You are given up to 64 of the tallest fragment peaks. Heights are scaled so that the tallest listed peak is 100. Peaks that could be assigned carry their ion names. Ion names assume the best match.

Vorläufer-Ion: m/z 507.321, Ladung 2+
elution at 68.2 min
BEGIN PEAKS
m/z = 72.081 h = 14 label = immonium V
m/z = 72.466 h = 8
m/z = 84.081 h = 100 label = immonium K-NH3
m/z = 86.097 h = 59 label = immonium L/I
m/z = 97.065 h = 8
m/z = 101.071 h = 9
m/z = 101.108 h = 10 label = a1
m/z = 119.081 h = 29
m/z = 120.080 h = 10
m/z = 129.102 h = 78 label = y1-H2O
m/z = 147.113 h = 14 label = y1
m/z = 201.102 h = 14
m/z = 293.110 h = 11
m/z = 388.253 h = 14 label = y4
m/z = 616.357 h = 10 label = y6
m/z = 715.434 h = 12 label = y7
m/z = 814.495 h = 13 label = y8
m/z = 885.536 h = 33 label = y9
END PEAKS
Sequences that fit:
* KAVVDIAGIK - 0.99
Modified residues: none; Elemental formula: C46H84N12O13; Backbone bonds with an ion: 6 of 9; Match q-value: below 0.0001; Precursor neutral mass: 1012.627 Da; Stretches of unproven order: D5-I6, A7-I9

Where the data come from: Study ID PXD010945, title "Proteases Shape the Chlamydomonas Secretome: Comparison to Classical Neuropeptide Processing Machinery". Sample from Chlamydomonas reinhardtii. The sample: material: soluble secretome of mating gametes; extract: SDS-PAGE gel slice, tryptic digest. The sample was digested using trypsin. Instrument | Orbitrap Fusion.